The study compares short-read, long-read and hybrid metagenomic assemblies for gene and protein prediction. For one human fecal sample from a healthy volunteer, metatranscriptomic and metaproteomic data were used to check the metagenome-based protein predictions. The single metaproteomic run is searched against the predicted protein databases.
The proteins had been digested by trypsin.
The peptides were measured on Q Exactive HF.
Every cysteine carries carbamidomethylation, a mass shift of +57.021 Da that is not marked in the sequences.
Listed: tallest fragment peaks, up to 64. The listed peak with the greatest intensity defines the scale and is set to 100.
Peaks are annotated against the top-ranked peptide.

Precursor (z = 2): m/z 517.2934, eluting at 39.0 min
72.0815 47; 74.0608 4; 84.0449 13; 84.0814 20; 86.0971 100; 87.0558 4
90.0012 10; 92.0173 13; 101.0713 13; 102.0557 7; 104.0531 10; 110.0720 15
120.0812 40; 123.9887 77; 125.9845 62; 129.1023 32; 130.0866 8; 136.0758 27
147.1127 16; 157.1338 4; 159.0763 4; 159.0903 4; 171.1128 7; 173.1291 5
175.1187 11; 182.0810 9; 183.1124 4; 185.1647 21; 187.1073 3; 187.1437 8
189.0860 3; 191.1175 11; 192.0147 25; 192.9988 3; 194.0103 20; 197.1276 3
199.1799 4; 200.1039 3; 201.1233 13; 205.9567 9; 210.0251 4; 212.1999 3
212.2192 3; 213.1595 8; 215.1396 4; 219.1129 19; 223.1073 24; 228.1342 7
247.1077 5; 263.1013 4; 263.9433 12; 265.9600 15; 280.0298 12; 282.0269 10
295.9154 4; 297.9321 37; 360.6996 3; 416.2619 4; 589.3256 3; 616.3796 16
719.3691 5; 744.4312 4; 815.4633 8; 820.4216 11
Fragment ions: [(86.0971, "immonium L/I"), (72.0815, "immonium V"), (120.0812, "immonium F"), (219.1129, "b2"), (616.3796, "y6"), (84.0449, "immonium Q-17"), (101.0713, "immonium Q"), (175.1187, "y1"), (191.1175, "a2"), (815.4633, "y8"), (416.2619, "y4"), (744.4312, "y7")]
Putative IDs:
1. FAAQSIAVAR - uncertain
Precursor neutral mass: 1032.572 Da